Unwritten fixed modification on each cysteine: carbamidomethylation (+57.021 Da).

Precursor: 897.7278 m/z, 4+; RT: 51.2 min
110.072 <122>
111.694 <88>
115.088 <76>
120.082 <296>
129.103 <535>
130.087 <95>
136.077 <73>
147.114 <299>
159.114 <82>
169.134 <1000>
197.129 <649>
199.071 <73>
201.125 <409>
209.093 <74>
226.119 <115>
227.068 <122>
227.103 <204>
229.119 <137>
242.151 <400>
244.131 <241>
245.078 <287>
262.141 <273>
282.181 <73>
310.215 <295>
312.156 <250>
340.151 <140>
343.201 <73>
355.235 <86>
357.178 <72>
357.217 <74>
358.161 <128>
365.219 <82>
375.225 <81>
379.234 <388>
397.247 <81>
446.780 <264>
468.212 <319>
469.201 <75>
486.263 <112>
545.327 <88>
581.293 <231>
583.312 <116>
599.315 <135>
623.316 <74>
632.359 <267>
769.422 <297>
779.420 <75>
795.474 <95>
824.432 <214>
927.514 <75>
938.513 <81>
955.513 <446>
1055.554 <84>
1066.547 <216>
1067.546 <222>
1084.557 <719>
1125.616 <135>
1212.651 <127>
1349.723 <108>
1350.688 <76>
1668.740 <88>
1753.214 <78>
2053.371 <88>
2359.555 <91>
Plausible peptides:
1. EDIQLKDLEPVLSVGVFNNKHSGLWHSGLIDK	high
Mods: none
Error: +1.0 ppm
Intensity explained: 75%
Protein's organism: Homo sapiens
Annotation: 169.134 is internal PV-CO, 1084.557 is b9, 197.129 is internal PV, 129.103 is y1-H2O, 955.513 is b8, 201.125 is internal LS, 242.151 is internal IQ, 468.212 is b4-H2O, 147.114 is y1, 769.422 is y7, 120.082 is immonium F, 310.215 is internal PVL, 245.078 is b2, 262.141 is y2, 632.359 is y6, 244.131 is y2-H2O, 581.293 is b5-H2O, 1067.546 is b9-H2O 13C, 1066.547 is b9-H2O, 227.103 is internal EP, 340.151 is b3-H2O, 229.119 is internal DI, 1125.616 is y10, 358.161 is b3, 1212.651 is y11, 227.068 is b2-H2O, 110.072 is immonium H, 130.087 is y1-NH3, 545.327 is y5, 355.235 is internal IQL, 397.247 is internal PVLS, 375.225 is y3, 469.201 is b4-NH3, 927.514 is a8, 209.093 is internal EP-H2O, 357.217 is y3-H2O, 343.201 is internal SVGV, 357.178 is internal DIQ

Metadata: Derived from Homo sapiens. The digesting enzyme was trypsin. Acquired with HCD fragmentation.